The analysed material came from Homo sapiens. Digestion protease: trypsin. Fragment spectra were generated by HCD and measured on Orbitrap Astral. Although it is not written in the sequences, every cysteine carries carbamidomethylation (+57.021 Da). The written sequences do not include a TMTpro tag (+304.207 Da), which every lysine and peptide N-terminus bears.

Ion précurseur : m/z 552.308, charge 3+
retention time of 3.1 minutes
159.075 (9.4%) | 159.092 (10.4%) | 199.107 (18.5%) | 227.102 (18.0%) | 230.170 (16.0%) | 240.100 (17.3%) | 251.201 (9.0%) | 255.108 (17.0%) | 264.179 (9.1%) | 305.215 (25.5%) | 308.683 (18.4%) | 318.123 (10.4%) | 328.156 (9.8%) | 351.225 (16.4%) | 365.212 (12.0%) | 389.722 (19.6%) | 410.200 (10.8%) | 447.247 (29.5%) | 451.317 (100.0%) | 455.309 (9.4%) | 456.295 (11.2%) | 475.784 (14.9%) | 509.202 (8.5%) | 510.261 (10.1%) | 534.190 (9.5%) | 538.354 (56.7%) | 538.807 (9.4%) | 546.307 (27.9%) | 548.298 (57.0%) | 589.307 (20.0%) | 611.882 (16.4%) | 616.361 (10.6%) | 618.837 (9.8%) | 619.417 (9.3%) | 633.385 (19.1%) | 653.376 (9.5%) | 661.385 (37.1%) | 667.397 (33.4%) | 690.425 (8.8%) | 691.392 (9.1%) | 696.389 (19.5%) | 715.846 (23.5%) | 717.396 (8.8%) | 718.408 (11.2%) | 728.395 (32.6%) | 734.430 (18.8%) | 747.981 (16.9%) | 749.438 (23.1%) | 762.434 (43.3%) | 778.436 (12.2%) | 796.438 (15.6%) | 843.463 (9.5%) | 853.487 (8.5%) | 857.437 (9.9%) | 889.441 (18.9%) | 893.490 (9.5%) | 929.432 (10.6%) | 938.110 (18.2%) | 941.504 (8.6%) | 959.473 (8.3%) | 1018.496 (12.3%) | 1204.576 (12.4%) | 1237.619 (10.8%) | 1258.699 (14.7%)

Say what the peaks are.
305.215 -> whole tag, 389.722 -> y4-H2O++, 447.247 -> y5++, 451.317 -> y1, 538.354 -> y2, 546.307 -> p-H2O+++, 548.298 -> b2, 633.385 -> a3, 661.385 -> b3, 667.397 -> y3, 762.434 -> b4, 778.436 -> y4-H2O, 796.438 -> y4, 893.490 -> y5

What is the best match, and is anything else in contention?
DQLTPEESK, probability 0.99

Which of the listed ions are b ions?
b2, b3 and b4.

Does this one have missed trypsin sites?
None present.